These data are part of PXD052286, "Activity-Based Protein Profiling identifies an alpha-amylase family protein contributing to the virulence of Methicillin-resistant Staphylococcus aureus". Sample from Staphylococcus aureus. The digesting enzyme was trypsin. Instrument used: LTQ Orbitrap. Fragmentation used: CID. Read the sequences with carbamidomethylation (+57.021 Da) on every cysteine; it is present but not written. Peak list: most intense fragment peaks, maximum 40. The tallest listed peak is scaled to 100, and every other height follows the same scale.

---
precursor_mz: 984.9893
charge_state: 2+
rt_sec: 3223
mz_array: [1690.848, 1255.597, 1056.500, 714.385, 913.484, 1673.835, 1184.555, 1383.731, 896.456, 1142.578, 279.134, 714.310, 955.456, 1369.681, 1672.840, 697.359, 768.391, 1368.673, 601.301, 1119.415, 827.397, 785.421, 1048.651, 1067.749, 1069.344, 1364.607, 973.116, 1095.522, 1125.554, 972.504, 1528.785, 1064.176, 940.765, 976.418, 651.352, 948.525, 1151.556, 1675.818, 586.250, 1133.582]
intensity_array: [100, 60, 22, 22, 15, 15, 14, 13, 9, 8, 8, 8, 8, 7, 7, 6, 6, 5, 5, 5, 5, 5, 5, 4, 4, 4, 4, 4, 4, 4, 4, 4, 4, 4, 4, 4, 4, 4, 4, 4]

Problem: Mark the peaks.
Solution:
279.134: y2
586.250: y5
714.310: y6
827.397: y7
955.456: y8
1056.500: y9
1184.555: y10
1255.597: y11
1368.673: y12
601.301: b5
714.385: b6
785.421: b7
913.484: b8
1142.578: b10
1383.731: b12
1690.848: b15
697.359: b6-NH3
768.391: b7-NH3
896.456: b8-NH3
1125.554: b10-NH3
1672.840: b15-H2O
1673.835: b15-NH3
1369.681: y12 13C

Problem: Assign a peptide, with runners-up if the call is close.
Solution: EMLNLIAQTQLQSGYPY
ID confidence: 0.99

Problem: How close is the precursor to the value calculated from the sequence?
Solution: Calculated m/z: 984.9904; error: -1.1 ppm.

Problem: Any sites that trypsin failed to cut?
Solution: No missed cleavages.

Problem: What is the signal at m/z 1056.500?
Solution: m/z 1056.500 is y9: the last 9 residues (TQLQSGYPY), charge 1+.